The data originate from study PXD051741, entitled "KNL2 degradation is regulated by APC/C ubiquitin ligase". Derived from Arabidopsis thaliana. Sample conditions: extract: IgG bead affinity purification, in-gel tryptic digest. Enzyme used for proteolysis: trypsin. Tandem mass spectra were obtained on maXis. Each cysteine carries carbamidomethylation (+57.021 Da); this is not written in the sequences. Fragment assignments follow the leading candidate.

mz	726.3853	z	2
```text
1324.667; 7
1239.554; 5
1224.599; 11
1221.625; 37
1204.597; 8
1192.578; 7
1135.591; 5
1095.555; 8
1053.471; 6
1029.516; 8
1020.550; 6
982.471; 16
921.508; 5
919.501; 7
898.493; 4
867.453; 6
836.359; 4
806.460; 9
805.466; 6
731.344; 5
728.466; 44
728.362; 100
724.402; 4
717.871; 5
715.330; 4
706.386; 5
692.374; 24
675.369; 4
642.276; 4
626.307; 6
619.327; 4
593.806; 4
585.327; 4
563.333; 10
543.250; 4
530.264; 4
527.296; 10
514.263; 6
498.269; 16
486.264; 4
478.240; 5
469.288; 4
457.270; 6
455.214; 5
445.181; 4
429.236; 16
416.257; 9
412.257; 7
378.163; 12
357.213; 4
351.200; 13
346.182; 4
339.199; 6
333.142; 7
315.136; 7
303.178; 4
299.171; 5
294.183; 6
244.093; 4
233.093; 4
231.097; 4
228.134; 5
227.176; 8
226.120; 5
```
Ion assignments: y7 (867.45) | y8 (982.47) | y9 (1095.56) | y10 (1224.60) | b3 (357.21) | b5 (585.33) | b9 (1029.52) | b10 (1192.58) | b3-H2O (339.20) | precursor-NH3 2+ (717.87)
ID: KVELDSIEDYIK (very likely)
PTMs: none
Formula: C65H106N14O23
Calculated monoisotopic mass: 1450.7555 Da
Error: +0.4 ppm
Matched intensity: 13%
Order not fixed by the main ion series: K1-V2, S6-D9, I11-K12